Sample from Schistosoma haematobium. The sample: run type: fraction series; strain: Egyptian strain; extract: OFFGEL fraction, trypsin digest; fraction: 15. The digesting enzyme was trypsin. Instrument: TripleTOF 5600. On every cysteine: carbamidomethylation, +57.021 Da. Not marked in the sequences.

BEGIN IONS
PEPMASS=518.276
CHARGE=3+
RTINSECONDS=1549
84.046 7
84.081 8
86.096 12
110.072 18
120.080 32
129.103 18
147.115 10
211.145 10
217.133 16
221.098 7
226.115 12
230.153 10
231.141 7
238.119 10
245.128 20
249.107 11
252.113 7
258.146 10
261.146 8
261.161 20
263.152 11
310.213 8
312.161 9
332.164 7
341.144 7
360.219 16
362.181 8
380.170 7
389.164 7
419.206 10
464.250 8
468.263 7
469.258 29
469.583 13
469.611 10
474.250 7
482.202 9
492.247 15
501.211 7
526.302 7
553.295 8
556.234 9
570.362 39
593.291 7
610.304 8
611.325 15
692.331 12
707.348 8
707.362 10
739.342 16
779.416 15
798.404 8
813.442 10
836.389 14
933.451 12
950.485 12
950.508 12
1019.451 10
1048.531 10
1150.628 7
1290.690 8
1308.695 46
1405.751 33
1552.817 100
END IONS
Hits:
1. FPSAVTHNEPLVNK (confident)
Molecular formula: C70H109N19O21 | Backbone bonds with an ion: 10 of 13 | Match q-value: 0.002 | Residues whose order the peaks leave open: V5-T6, N8-E9, P10-L11
Peaks accounted for:
* 147.115 = y1 +K
* 261.161 = y2 +N
* 360.219 = y3 +V
* 570.362 = y5 +PL
* 813.442 = y7 +NE
* 950.508 = y8 +H
* 1150.628 = y10 +VT
* 611.325 = y11++ +A
* 1308.695 = y12 +S
* 1405.751 = y13 +P
* 469.258 = y13+++
* 245.128 = b2 +FP
* 332.164 = b3 +S
* 129.103 = y1-H2O
* 1290.690 = y12-H2O
* 836.389 = b8-H2O
* 419.206 = b8-NH3++
* 217.133 = a2
* 1552.817 = precursor
* 258.146 = internal SAV
* 310.213 = internal PLV
* 341.144 = internal NEP
* 482.202 = internal THNE
* 84.046 = imm. E-H2O
* 84.081 = imm. K-NH3
* 86.096 = imm. L/I
* 110.072 = imm. H
* 120.080 = imm. F